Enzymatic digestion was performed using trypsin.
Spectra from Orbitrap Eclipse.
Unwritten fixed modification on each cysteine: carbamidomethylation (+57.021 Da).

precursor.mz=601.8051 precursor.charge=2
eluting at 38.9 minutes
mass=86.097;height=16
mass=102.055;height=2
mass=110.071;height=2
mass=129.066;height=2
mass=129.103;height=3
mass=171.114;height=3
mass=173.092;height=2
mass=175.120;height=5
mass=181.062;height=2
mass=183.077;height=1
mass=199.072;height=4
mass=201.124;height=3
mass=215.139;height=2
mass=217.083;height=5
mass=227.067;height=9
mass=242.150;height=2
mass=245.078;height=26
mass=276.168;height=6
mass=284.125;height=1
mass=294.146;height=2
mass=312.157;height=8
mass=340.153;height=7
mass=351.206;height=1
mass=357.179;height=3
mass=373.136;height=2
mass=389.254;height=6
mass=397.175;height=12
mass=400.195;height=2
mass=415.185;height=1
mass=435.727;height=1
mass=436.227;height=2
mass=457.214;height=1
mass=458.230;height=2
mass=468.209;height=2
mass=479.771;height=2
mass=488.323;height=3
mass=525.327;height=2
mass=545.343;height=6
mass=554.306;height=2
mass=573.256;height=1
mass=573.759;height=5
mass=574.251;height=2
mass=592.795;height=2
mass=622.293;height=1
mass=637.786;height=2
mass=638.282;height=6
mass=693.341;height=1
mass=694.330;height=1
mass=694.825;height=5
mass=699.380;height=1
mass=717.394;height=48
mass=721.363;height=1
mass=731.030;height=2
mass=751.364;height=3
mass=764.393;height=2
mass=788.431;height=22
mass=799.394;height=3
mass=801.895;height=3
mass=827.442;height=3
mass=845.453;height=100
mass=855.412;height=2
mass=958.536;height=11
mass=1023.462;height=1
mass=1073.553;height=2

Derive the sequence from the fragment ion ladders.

The precursor ion at m/z 601.8051 carries charge 2+, so its neutral mass is 1201.596 Da.

We read the y series from the C-terminus, starting from water plus a proton (19.018):
y1 175.120: +156.102 = R
y2 276.168: +101.048 = T
y3 389.254: +113.086 = L/I
y4 488.323: +99.069 = V
y5 545.343: +57.020 = G
y7 717.394: +172.051 = a gap consistent with D + G
y8 788.431: +71.037 = A
y9 845.453: +57.022 = G
y10 958.536: +113.083 = L/I
Mass difference, last y ion to MH+: 244.07 = a gap consistent with D + E

Starting from a proton (1.007), the b series reads from the N-terminus:
b2 245.078: +244.071 = a gap consistent with D + E, or M(+15.99) + P
b4 415.185: +170.107 = a gap consistent with A + V, or G + L/I

Putting the steps together: [gap 244.071]LGA[gap 172.051]GVLTR. This is not a full sequence. Mass does not tell L from I, so L stands for either.

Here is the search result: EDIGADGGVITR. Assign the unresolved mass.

ED accounts for the 244.071 gap (calc. 244.070).
DG accounts for the 172.051 gap (calc. 172.048).
Whole peptide: calculated 1201.594 Da, measured 1201.596.

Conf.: confident
Ion assignments: 86.097 = immonium L/I; 102.055 = a1; 129.066 = internal GA; 171.114 = internal IG; 175.120 = y1; 215.139 = internal IT; 217.083 = a2; 227.067 = b2-H2O; 242.150 = internal IGA; 245.078 = b2; 276.168 = y2; 340.153 = b3-H2O; 357.179 = internal DIGA; 389.254 = y3; 397.175 = b4-H2O; 415.185 = b4; 468.209 = b5-H2O; 479.771 = y10++; 488.323 = y4; 545.343 = y5; 699.380 = y7-H2O; 717.394 = y7; 788.431 = y8; 827.442 = y9-H2O; 845.453 = y9; 958.536 = y10